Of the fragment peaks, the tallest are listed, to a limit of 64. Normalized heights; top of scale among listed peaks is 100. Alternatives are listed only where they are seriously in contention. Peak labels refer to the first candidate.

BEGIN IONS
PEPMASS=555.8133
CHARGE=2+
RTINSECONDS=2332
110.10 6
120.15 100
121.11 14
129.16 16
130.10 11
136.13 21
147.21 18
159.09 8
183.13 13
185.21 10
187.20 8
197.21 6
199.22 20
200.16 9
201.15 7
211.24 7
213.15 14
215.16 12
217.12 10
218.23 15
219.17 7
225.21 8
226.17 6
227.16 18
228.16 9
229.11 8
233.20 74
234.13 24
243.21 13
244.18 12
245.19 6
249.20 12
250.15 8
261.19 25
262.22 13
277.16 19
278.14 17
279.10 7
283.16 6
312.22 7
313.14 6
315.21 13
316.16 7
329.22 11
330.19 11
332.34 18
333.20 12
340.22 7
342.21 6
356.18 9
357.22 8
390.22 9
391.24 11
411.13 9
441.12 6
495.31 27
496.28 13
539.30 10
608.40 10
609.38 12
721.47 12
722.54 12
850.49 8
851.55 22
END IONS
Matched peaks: y1 +K = 147.21, y2 +A = 218.23, y3 +N = 332.34, y4 +Y = 495.31, y5 +L = 608.40, y6 +L = 721.47, y7 +E = 850.49, b2 +LF = 261.19, b3 +E = 390.22, y1-18 = 129.16, y3-17 = 315.21, b2-18 = 243.21, a2 = 233.20, Imm-F = 120.15, Imm-Y = 136.13
Proposed peptides:
1. LFELLYNAK, 99%
PTMs: none | Calculated mass: 1109.6121 Da | Bond coverage: 7 of 8 | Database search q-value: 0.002 | Protein match: Hexamerin 70c (Hex70c, A0A8U1C2Y4) | Organism: Apis mellifera | Neutral mass: 1109.612 Da

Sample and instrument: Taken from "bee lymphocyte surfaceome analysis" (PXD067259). Organism(s): Apis mellifera. Digestion protease: trypsin. The spectra come from Orbitrap Exploris 240, and fragmentation was by HCD. MS2 resolution: low (0.5 m/z tolerance).